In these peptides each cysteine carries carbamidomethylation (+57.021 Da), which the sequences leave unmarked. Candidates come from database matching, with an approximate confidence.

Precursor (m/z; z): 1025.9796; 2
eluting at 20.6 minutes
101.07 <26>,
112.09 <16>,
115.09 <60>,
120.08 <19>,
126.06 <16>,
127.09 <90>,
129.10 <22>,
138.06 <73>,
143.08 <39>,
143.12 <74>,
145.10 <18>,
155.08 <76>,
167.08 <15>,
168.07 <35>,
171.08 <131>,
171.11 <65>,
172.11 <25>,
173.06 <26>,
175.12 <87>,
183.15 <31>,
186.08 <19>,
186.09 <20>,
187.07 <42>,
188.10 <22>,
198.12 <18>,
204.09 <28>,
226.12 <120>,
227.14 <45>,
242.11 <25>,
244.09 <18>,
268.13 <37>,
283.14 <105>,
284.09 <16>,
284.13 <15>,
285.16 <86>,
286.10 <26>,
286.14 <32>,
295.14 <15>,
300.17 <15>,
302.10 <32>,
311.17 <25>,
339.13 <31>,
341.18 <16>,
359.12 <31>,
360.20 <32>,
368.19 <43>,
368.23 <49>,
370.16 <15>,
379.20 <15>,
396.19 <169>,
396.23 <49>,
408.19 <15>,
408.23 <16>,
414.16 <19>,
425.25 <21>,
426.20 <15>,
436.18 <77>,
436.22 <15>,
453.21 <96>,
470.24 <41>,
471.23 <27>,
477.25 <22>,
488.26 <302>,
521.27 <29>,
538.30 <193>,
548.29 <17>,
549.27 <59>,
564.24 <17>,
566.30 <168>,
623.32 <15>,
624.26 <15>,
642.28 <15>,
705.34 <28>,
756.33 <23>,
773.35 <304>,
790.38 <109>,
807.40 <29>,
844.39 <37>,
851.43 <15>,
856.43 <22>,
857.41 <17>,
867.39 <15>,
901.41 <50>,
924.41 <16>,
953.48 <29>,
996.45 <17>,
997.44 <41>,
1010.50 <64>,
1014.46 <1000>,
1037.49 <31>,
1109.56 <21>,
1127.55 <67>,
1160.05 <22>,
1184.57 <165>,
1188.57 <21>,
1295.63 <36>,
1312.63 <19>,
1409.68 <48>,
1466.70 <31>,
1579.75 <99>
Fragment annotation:
175.12,y1
360.20,y3
488.26,y4
773.35,y7
844.39,y8
901.41,y9
1014.46,y10
1127.55,y11
1184.57,y12
1312.63,y13
1409.68,y14
705.34,y14^2
1466.70,y15
1579.75,y16
790.38,y16^2
171.11,b2
286.14,b3
642.28,b7
867.39,b9
924.41,b10
1037.49,b11
471.23,y4-17
756.33,y7-17
996.45,y10-18
997.44,y10-17
268.13,b3-18
624.26,b7-18
143.12,a2
127.09,internal GP-28
143.08,internal P(ox)G-28
155.08,internal GP
171.08,internal P(ox)G
173.06,internal DG
186.09,internal QG
187.07,internal GE
198.12,internal PQ-28
226.12,internal PQ
227.14,internal LP(ox)
242.11,internal P(ox)GA
244.09,internal DQ
283.14,internal GPQ
284.09,internal DGE-18
286.10,internal P(ox)GD
302.10,internal DGE
341.18,internal GLP(ox)G
396.19,internal P(ox)GPQ
396.23,internal PQGL
414.16,internal P(ox)GDQ
453.21,internal P(ox)GPQG
566.30,internal P(ox)GPQGL
101.07,Imm-Q
112.09,Imm-R-17
Ranked matches:
1) GLDGEP(ox)GPQGLP(ox)GAP(ox)GDQGQR: 0.75
Neutral mass: 2049.945 Da

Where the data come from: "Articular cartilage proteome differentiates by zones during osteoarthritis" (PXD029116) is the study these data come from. The sample was obtained from Homo sapiens. Digestion: trypsin. Instrument of acquisition: Q Exactive.